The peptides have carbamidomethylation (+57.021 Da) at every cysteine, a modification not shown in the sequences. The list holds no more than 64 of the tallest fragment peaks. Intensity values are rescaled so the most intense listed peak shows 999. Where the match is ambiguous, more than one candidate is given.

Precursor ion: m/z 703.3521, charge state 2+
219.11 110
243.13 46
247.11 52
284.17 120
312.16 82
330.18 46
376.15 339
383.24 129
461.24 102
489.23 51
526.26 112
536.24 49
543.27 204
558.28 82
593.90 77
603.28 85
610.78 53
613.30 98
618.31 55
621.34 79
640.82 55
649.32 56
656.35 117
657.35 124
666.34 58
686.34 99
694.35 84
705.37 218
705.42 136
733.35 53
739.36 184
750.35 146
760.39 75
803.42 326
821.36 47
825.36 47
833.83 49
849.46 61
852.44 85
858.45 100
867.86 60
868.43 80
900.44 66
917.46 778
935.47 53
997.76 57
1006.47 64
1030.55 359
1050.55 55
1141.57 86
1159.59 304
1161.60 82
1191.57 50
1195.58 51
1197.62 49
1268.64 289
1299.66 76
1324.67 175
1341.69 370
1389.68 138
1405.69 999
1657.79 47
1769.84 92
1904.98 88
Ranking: {"M(+15.99)VEINFLCVHK": 0.99}
Modified residues: oxidation on M1 | Calculated monoisotopic mass: 1404.6894 Da | Precursor error: +0.2 ppm | Backbone bonds with an ion: 8 of 10 | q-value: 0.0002 | Neutral mass: 1404.690 Da | Order not shown by the fragments: M1-V2, H10-K11
Explained peaks:
219.11: a2
247.11: b2
284.17: y2
312.16: b3-64
376.15: b3
383.24: y3
461.24: a4
489.23: b4
543.27: y4
603.28: b5
656.35: y5
694.35: parent-18^2
750.35: b6
803.42: y6
900.44: y7-17
917.46: y7
1030.55: y8
1141.57: y9-18
1159.59: y9
1195.58: b10-64
1405.69: parent

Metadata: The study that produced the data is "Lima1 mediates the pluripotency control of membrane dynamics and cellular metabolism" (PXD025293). Sample species: Mus musculus. Sample details: treatment: proximity-dependent biotinylation of Lima1 interactors; extract: anti-biotin antibody enrichment of biotinylated peptides. Digested with trypsin. Data were collected on timsTOF Pro. Where isotope peaks gave a fragment's charge, it was converted to its singly charged m/z.